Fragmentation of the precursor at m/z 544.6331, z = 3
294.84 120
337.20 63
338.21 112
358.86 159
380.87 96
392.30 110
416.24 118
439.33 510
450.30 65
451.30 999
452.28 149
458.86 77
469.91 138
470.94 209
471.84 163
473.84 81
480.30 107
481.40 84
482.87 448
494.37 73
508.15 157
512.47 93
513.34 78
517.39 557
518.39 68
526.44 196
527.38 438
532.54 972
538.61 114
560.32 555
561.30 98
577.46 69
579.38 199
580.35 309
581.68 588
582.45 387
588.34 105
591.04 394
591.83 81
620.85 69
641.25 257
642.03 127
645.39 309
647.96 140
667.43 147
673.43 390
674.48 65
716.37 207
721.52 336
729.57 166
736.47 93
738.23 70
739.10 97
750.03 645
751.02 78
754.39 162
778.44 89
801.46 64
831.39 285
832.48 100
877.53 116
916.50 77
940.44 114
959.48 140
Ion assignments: y(4)^2+ = 294.84; b(4)^2+ = 337.20; y(2) = 338.21; y(6)^2+ = 358.86; b(1) = 392.30; y(7)^2+ = 416.24; y(3) = 451.30; y(3) isotope = 452.28; b(6)^2+ = 458.86; y(8)^2+ = 480.30; b(7)^2+ = 494.37; precursor-H2O^3+ = 538.61; b(3) = 560.32; b(3) isotope = 561.30; y(4) = 588.34; y(11)^2+ = 620.85; y(5) = 645.39; b(10)^2+ = 647.96; b(4) = 673.43; b(4) isotope = 674.48; y(6) = 716.37; b(11)^2+ = 729.57; b(5) = 801.46; y(7) = 831.39; y(7) isotope = 832.48; b(6) = 916.50; y(8) = 959.48
ID: [+304.2071]-SPALQDAGHLYR - confident
Modified residues: a TMTpro tag on the N-terminus
Elemental formula: C66[13C]7H115N19[15N]2O21
Theoretical neutral mass: 1630.8752 Da
Precursor error: +1.4 ppm
Matched intensity: 36%
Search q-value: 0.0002
Species: Homo sapiens
Precursor neutral mass: 1630.877 Da
Residues whose order the peaks leave open: P2-A3

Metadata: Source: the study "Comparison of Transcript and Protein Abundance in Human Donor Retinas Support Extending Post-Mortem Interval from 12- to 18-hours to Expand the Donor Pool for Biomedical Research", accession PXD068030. Species sampled: Homo sapiens. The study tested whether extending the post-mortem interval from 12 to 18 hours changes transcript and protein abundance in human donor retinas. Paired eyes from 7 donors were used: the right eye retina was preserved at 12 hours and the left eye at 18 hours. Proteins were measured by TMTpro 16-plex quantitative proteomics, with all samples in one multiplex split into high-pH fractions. The proteins had been digested by trypsin. Peptides were fragmented with CID and the spectra were recorded on Orbitrap Eclipse. Fragments were measured at unit resolution, so match them within 0.5 m/z.